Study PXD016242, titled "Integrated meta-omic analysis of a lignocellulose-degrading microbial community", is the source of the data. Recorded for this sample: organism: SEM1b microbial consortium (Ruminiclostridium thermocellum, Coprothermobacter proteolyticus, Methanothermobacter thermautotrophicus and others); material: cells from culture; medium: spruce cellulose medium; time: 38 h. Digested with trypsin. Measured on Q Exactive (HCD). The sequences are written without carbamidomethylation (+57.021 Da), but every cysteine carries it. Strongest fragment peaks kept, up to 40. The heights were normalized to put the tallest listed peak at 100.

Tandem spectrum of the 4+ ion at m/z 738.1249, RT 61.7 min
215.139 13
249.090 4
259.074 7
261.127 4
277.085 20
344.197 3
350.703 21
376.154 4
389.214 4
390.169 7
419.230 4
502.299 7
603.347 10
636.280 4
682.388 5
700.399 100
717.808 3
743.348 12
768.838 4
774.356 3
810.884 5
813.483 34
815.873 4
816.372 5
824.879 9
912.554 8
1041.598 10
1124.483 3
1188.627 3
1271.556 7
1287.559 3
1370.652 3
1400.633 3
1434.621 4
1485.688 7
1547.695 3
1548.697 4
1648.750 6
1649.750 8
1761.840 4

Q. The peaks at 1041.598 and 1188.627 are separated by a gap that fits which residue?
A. The gap equals 147.029 and corresponds to methionine (M) with oxidation, which has a residue mass of 147.035.

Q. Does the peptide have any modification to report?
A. Yes, it is modified: oxidation on M16.

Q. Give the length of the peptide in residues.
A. Peptide length = 25 residues.

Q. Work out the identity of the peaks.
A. 215.139 = b2, 249.090 = int M(ox)E-CO, 259.074 = int M(ox)E-H2O, 261.127 = int LM(ox), 277.085 = int M(ox)E, 344.197 = b3-H2O, 350.703 = y6²⁺, 376.154 = int M(ox)EV, 389.214 = y3, 390.169 = int LM(ox)E, 419.230 = b4, 502.299 = y4, 603.347 = y5, 682.388 = y6-H2O, 700.399 = y6, 743.348 = b13²⁺, 813.483 = y7, 815.873 = b14-H2O²⁺, 816.372 = b14-NH3²⁺, 824.879 = b14²⁺, 912.554 = y8, 1041.598 = y9, 1188.627 = y10, 1370.652 = b12, 1485.688 = b13, 1648.750 = b14, 1649.750 = b14+i, 1761.840 = b15

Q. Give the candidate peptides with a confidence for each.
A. LTFGIENTHEDIDYLM(ox)EVLPTIVDR
P(correct): 0.99

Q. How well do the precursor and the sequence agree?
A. Expected m/z 738.1192; deviation +7.7 ppm.

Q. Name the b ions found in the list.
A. b2, b4, b12, b13, b14 and b15.

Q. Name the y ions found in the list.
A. y3, y4, y5, y6, y7, y8, y9 and y10.